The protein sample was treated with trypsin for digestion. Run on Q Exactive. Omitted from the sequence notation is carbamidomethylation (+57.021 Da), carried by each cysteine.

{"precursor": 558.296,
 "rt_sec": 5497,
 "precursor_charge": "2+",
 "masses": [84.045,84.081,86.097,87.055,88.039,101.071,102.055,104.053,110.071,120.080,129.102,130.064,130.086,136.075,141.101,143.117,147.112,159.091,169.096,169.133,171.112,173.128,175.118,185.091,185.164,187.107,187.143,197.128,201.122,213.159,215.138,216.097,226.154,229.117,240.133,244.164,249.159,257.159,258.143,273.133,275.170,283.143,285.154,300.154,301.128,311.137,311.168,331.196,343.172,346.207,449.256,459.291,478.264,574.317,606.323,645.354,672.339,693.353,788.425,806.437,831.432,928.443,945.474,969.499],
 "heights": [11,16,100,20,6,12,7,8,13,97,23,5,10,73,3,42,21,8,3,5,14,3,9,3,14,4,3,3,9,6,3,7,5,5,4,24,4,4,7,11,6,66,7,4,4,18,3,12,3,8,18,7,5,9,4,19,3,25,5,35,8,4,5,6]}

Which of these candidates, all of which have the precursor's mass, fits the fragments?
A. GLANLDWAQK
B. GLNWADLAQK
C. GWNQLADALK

GLNWADLAQK, candidate B. The matched b and y ions number 5 for A, 10 for B and 1 for C.

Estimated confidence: 99%
Matched peaks: 147.112 [y1]; 275.170 [y2]; 346.207 [y3]; 459.291 [y4]; 574.317 [y5]; 645.354 [y6]; 831.432 [y7]; 945.474 [y8]; 171.112 [b2]; 285.154 [b3]; 129.102 [y1-H2O]; 130.086 [y1-NH3]; 258.143 [y2-NH3]; 928.443 [y8-NH3]; 143.117 [a2]; 257.159 [a3]; 300.154 [int ADL]; 84.045 [imm(Q-NH3)]; 84.081 [imm(K-NH3)]; 86.097 [imm(L/I)]; 87.055 [imm(N)]; 88.039 [imm(D)]; 101.071 [imm(Q)]; 159.091 [imm(W)]
Probable second peptide in the scan: FYLSQFSPK, 2+, precursor 558.79. Ions: 244.164 [y2]; 311.137 [b2]; 331.196 [y3]; 478.264 [y4]; 606.323 [y5]; 693.353 [y6]; 806.437 [y7]; 969.499 [y8]